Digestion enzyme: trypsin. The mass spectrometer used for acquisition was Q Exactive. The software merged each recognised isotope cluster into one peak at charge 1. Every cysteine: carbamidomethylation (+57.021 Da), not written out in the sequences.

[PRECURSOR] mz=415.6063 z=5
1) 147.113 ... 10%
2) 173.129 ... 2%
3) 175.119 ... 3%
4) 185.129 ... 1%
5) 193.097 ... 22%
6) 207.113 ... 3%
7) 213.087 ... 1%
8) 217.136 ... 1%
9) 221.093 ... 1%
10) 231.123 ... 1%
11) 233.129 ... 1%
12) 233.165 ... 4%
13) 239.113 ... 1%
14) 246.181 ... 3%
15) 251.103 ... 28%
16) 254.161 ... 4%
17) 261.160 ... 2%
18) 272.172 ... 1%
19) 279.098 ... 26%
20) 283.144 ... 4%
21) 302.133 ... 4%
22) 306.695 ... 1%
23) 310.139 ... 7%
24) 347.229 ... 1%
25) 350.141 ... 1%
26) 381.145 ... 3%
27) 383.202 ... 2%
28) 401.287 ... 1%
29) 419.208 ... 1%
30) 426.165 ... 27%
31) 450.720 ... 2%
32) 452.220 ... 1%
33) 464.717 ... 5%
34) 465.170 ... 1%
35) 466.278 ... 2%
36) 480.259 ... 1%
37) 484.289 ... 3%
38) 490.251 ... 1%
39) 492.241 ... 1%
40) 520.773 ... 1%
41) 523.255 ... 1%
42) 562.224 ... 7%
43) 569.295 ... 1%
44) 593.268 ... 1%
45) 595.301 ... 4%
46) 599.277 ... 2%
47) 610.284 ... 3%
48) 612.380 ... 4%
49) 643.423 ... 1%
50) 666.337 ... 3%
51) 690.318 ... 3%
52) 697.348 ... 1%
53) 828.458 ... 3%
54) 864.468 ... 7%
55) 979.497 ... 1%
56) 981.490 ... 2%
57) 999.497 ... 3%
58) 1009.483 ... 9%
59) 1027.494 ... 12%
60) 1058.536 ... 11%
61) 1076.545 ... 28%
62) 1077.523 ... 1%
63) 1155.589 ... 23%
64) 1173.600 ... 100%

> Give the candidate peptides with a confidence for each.
DYFLAAGYPPDHDKHTVK
How sure: confident, 99%
Competing matches: nothing close

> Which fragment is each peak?
m/z 147.113: y(1)
m/z 246.181: y(2)
m/z 347.229: y(3)
m/z 484.289: y(4)
m/z 612.380: y(5)
m/z 306.695: y(5)++
m/z 864.468: y(7)
m/z 979.497: y(8)
m/z 490.251: y(8)++
m/z 1076.545: y(9)
m/z 1173.600: y(10)
m/z 697.348: y(12)++
m/z 279.098: b(2)
m/z 426.165: b(3)
m/z 610.284: b(5)
m/z 466.278: y(4)-H2O
m/z 1058.536: y(9)-H2O
m/z 1155.589: y(10)-H2O
m/z 251.103: a(2)
m/z 185.129: int LA
m/z 193.097: int GY-CO
m/z 213.087: int PD
m/z 221.093: int GY
m/z 233.165: int FL-CO
m/z 239.113: int HT
m/z 261.160: int FL
m/z 310.139: int PPD
m/z 465.170: int PDHD
m/z 562.224: int PPDHD
m/z 593.268: int PDHDK
m/z 690.318: int PPDHDK

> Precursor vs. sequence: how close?
The deviation from the calculated m/z of 415.6064 is -0.2 ppm.

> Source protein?
Uncharacterized protein (NEMVEDRAFT_v1g243058, A7S5T2), residues 96 to 113; it is shared, with other genes numbering 1.

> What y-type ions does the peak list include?
y1, y2, y3, y4, y5, y7, y8, y9, y10 and y12.

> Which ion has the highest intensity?
m/z: 1173.600 | Ion: y(10) | Description: the last 10 residues (PPDHDKHTVK), charge 1+